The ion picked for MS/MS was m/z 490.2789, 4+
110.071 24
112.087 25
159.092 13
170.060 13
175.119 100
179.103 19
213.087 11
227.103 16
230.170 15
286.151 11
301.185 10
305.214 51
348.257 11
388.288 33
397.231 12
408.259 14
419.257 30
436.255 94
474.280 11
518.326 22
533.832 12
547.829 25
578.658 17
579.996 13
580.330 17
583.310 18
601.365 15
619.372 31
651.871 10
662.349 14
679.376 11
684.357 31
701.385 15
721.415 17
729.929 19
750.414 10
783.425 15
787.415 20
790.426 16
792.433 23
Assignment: [+304.2071]-MPEK[+304.2071]VTWM[+15.9949]RR [probable]
Elemental formula: C74[13C]14H146N20[15N]4O21S2
Theoretical neutral mass: 1957.0887 Da
Error: -1.1 ppm
Bond coverage: 4 of 9
Taxon: Homo sapiens
Measured neutral mass: 1957.086 Da
Explained peaks: 175.119 = y_1, 436.255 = b_1, 662.349 = b_3, 547.829 = b_4^2, 701.385 = y_5-CH4SO, 408.259 = a_1, 474.280 = parent-CH4SO^4, 112.087 = immonium R-NH3, 159.092 = immonium W, 305.214 = tag ion

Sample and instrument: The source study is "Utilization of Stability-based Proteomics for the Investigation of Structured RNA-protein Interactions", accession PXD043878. The origin of the sample is Homo sapiens. Recorded for this sample: strain: LNCaP; material: nuclear lysate. Digestion enzyme: trypsin. Which instrument and fragmentation? Orbitrap Exploris 480 and HCD.